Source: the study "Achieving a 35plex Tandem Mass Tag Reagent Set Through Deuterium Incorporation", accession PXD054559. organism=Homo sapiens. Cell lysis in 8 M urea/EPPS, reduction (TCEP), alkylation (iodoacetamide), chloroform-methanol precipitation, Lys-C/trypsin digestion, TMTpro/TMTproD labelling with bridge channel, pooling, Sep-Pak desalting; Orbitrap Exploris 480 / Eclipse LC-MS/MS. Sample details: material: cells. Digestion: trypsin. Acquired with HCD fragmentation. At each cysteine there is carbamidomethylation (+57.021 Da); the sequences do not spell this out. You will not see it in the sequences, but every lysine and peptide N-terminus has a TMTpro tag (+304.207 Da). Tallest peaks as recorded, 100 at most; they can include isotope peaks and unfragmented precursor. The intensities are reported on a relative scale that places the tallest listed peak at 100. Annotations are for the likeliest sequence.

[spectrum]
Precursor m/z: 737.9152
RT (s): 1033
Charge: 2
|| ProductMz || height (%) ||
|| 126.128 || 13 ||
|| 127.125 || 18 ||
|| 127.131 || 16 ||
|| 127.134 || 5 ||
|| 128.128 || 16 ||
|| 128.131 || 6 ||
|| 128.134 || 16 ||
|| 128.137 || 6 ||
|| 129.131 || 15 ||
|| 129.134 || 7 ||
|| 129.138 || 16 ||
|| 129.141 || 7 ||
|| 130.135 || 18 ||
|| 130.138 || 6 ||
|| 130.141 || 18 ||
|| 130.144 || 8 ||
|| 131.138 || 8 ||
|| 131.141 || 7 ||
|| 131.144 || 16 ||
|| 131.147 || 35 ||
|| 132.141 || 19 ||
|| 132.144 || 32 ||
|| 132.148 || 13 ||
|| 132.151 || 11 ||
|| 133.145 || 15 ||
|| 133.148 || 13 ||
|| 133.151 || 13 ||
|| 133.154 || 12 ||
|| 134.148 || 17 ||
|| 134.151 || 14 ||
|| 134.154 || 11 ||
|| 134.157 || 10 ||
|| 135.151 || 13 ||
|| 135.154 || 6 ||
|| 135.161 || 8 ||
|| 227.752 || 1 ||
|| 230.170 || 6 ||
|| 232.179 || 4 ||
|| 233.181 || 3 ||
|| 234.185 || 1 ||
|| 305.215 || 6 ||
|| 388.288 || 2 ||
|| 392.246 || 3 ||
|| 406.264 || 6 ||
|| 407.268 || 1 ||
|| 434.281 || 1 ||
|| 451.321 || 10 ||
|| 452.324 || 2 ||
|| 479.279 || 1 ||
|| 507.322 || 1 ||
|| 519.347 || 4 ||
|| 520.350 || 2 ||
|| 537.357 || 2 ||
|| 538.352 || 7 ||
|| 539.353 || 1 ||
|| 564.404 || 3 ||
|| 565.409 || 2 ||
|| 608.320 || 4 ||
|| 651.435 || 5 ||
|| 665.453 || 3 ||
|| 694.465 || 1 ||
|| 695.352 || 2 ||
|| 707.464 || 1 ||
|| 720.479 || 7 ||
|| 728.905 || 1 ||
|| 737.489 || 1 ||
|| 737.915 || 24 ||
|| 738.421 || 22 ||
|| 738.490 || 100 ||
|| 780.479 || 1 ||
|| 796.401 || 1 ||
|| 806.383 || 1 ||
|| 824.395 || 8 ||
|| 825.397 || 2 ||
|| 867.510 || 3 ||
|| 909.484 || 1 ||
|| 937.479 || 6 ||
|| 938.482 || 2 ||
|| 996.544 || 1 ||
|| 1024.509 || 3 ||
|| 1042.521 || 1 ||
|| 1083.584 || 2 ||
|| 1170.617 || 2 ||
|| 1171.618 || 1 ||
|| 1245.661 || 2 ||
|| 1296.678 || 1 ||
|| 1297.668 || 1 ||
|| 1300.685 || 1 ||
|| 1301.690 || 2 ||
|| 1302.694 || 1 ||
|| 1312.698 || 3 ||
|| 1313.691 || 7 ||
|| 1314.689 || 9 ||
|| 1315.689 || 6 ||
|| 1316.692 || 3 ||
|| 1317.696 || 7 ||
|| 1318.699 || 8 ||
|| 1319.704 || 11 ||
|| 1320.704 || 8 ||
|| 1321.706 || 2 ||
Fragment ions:
mz,ion
131.147,reporter ion
132.144,reporter ion
737.915,parent(2+)
738.421,parent(2+) 13C
132.141,reporter ion
130.141,reporter ion
130.135,reporter ion
127.125,reporter ion
134.148,reporter ion
131.144,reporter ion
129.138,reporter ion
127.131,reporter ion
128.128,reporter ion
128.134,reporter ion
129.131,reporter ion
133.145,reporter ion
134.151,reporter ion
135.151,reporter ion
132.148,reporter ion
133.151,reporter ion
126.128,reporter ion
133.148,reporter ion
133.154,reporter ion
134.154,reporter ion
132.151,reporter ion
134.157,reporter ion
451.321,y1
824.395,b5
131.138,reporter ion
130.144,reporter ion
135.161,reporter ion
538.352,y2
129.141,reporter ion
131.141,reporter ion
129.134,reporter ion
128.137,reporter ion
128.131,reporter ion
135.154,reporter ion
305.215,whole tag
937.479,b6
130.138,reporter ion
127.134,reporter ion
651.435,y3
608.320,b3
392.246,b1
1024.509,b7
867.510,y5
1083.584,y7
825.397,b5 13C
695.352,b4
452.324,y1 13C
938.482,b6 13C
728.905,parent-18(2+)
796.401,a5
780.479,y4
909.484,a6
479.279,b2
996.544,y6
539.353,y2 13C
806.383,b5-18
Peptide: SSESELSK
Assignment confidence: near certain, 99%
Runners-up: none found
Modified residues: only the fixed ones
Molecular formula: C50[13C]14H109N11[15N]4O23
Calculated monoisotopic mass: 1473.8172 Da
Precursor mass error: -0.9 ppm
Intensity explained: 72%
Bonds covered: 7 of 7
From protein: Centrosomal protein of 170 kDa (CEP170, Q5SW79)
Protein positions: 125-132
Protein's organism: Homo sapiens
Measured neutral mass: 1473.816 Da
Residues whose order the peaks leave open: none